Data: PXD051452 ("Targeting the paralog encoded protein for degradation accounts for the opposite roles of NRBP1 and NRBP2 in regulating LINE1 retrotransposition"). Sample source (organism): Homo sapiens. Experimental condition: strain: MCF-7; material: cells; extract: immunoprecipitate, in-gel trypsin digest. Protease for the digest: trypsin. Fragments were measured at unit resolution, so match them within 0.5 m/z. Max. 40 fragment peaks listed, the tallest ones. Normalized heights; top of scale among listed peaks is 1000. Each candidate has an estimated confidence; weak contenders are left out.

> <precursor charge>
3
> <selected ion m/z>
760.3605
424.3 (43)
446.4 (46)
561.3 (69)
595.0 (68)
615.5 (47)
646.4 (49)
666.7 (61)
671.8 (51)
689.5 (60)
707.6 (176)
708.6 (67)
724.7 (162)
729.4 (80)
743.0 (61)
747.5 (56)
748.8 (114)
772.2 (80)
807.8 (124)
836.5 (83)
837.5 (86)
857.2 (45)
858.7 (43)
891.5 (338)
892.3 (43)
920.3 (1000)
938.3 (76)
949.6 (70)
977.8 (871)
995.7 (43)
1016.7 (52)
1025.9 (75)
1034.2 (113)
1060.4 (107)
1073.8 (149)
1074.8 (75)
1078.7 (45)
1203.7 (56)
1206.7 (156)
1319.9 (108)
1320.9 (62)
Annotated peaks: 920.3 = y17 2+, 977.8 = y18 2+, 891.5 = y16 2+, 707.6 = y12 2+, 807.8 = y14 2+, 1034.2 = y19 2+, 1060.4 = y20-H2O 2+, 772.2 = y13 2+, 671.8 = y11 2+
Proposed sequence: [Delta:H(2)C(2)]-DALDGPAAEAEPEHSFDGLRR (confidence 0.35)
Neutral mass: 2278.060 Da